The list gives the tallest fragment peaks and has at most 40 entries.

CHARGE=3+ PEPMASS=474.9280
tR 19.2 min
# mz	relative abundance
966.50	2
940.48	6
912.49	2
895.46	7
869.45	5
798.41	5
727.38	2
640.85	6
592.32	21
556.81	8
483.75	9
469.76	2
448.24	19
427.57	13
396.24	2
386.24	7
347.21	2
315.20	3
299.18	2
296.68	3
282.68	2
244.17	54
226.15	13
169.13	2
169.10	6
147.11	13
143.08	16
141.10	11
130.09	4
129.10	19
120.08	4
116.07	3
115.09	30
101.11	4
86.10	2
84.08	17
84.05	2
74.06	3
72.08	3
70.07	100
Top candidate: AAPAARPVTSDAAPK (very strong)
Intensity explained: 81%
Cleavages seen: 7 of 14
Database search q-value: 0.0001
Observed mass: 1421.762 Da
Stretches of unproven order: A5-D11
Annotated peaks:
70.07,imm(P)
72.08,imm(V)
74.06,y1++
84.08,imm(K-NH3)
101.11,imm(K)
115.09,a2
129.10,y1-H2O
130.09,y1-NH3
141.10,int AP-CO
143.08,b2
147.11,y1
169.10,int AP
226.15,y2-H2O
244.17,y2
299.18,int AAR
315.20,y3
386.24,y4
396.24,int PAAR
427.57,y13+++
556.81,y11++
592.32,y12++
640.85,y13++

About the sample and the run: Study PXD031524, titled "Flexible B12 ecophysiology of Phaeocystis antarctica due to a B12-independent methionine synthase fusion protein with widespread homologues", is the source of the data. This sample is of Phaeocystis antarctica origin. The protease used was trypsin. Analysis was carried out on Q Exactive.